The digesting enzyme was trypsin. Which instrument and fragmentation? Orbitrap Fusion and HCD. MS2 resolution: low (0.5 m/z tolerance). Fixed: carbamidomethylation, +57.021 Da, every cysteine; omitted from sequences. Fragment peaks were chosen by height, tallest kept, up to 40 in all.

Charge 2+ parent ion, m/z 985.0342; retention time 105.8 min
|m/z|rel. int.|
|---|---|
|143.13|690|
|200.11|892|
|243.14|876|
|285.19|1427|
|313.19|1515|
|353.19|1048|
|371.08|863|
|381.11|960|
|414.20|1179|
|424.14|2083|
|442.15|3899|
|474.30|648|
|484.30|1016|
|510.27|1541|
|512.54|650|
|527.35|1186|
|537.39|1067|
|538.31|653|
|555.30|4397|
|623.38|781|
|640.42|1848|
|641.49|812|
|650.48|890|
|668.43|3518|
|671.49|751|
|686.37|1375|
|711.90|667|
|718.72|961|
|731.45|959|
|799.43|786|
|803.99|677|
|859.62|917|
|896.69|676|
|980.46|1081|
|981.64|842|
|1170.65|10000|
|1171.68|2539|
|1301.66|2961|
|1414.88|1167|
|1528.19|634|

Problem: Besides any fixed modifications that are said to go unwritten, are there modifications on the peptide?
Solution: Modifications to report: none.

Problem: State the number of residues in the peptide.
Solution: It has 18 residues.

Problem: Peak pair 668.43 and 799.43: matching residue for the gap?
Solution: The spacing of 131.00 matches methionine (M), whose residue mass is 131.04.

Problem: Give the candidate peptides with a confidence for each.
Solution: AGAIEILMPTIQAADLWR
Conf.: 99%

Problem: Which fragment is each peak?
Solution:
200.11,b3
285.19,a4
313.19,b4
414.20,a5
424.14,b5-H2O
442.15,b5
474.30,y3
527.35,a6
537.39,b6-H2O or y9^2+
555.30,b6
640.42,a7
650.48,b7-H2O
668.43,b7
731.45,y6
799.43,b8
859.62,y7
896.69,b9
1170.65,y10
1171.68,y10 isotope
1301.66,y11
1414.88,y12

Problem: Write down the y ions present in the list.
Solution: y3, y6, y7, y10, y11 and y12.